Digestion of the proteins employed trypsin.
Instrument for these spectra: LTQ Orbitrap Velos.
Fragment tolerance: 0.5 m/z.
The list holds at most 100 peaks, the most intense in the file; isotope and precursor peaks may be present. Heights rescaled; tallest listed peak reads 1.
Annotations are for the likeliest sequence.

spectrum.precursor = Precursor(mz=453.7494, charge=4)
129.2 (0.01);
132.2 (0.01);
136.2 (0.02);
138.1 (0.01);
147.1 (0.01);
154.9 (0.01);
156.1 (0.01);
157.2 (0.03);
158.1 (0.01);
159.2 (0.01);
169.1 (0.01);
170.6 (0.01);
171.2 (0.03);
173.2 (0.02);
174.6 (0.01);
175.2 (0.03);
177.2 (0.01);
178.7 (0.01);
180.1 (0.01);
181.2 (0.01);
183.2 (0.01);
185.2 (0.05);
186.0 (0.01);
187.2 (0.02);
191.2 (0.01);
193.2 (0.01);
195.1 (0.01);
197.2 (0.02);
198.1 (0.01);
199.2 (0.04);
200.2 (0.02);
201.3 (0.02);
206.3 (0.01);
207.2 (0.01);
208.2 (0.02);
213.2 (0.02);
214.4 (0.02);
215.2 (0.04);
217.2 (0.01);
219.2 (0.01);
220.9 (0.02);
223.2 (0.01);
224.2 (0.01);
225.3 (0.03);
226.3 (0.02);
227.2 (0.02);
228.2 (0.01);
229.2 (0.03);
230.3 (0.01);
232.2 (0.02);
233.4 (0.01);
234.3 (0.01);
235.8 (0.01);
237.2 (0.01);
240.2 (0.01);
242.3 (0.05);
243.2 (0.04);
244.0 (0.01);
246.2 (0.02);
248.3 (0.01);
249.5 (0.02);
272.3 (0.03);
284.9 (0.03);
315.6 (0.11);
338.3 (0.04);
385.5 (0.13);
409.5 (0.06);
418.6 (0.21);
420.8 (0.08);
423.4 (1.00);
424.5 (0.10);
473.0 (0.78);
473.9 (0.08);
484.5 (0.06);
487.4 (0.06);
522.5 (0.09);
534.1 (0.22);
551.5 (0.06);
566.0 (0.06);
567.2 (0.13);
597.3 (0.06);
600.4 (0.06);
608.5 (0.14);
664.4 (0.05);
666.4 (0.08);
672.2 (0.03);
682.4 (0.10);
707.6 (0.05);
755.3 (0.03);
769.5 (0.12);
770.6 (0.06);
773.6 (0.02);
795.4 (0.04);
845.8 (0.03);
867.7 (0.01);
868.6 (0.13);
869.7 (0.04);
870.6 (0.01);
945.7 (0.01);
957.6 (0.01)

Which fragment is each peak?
[(136.2, "Imm-Y"), (213.2, "b2"), (315.6, "y9^3"), (385.5, "b7^2"), (423.4, "y8^2"), (473.0, "y9^2"), (484.5, "b9^2"), (522.5, "y10^2"), (534.1, "y15^3"), (567.2, "y16^3"), (608.5, "y12^2"), (769.5, "b7"), (770.6, "b7 isotope"), (868.6, "b8"), (869.7, "b8 isotope")]

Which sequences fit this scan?
LVRVEGDVVGGYLHGNK
Chance of being right: 0.99

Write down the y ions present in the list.
y8, y9, y10, y12, y15 and y16.

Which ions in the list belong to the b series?
b2, b7, b8 and b9.

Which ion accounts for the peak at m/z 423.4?
m/z: 423.4 | Ion: y8^2 | Description: the last 8 residues (GGYLHGNK), charge 2+

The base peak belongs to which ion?
Identity of m/z 423.4: y8^2 - the last 8 residues (GGYLHGNK), charge 2+.